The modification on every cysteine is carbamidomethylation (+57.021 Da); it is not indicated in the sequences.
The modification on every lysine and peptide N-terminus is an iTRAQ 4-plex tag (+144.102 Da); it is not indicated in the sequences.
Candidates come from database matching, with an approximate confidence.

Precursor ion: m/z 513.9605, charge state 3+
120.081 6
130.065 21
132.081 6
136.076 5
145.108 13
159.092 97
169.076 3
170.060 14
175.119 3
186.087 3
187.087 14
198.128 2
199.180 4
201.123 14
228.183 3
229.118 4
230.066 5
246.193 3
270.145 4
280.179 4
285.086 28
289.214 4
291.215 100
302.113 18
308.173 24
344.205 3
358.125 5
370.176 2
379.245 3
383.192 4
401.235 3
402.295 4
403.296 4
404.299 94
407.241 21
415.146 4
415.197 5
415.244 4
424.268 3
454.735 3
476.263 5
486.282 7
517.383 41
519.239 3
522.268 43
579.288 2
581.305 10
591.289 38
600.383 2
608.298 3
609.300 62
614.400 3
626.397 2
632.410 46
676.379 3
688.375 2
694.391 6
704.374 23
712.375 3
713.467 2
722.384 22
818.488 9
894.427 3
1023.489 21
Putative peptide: YVN[+0.9840]SIWDLLK (prob. 0.99)
Modifications: deamidation on N3; Elemental formula: C68[13C]6H114N14[15N]2O19; Mass error: +0.6 ppm; Bond coverage: 9 of 9; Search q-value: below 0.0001; Residues whose order the peaks leave open: none
Peak assignments:
120.081 6 none
130.065 21 none
132.081 6 none
136.076 5 immonium Y
145.108 13 intact tag
159.092 97 immonium W
169.076 3 none
170.060 14 none
175.119 3 none
186.087 3 none
187.087 14 none
198.128 2 none
199.180 4 none
201.123 14 internal-SI
228.183 3 none
229.118 4 internal-DL
230.066 5 none
246.193 3 none
270.145 4 none
280.179 4 a1
285.086 28 none
289.214 4 none
291.215 100 y1
302.113 18 internal-WD
308.173 24 b1
344.205 3 none
358.125 5 none
370.176 2 none
379.245 3 a2
383.192 4 none
401.235 3 y5-NH3²⁺
402.295 4 none
403.296 4 none
404.299 94 y2
407.241 21 b2
415.146 4 none
415.197 5 internal-IWD
415.244 4 none
424.268 3 none
454.735 3 none
476.263 5 none
486.282 7 none
517.383 41 y3
519.239 3 none
522.268 43 b3
579.288 2 none
581.305 10 a4
591.289 38 b4-H2O
600.383 2 none
608.298 3 none
609.300 62 b4
614.400 3 y4-H2O
626.397 2 none
632.410 46 y4
676.379 3 none
688.375 2 none
694.391 6 a5
704.374 23 b5-H2O
712.375 3 none
713.467 2 none
722.384 22 b5
818.488 9 y5
894.427 3 none
1023.489 21 b7

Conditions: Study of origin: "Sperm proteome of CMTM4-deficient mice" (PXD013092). The sample was taken from Mus musculus. Sample conditions: material: sperm; itraq mix: Cmtm4 knockout and wild type. Protease: trypsin. MS/MS acquired on Q Exactive.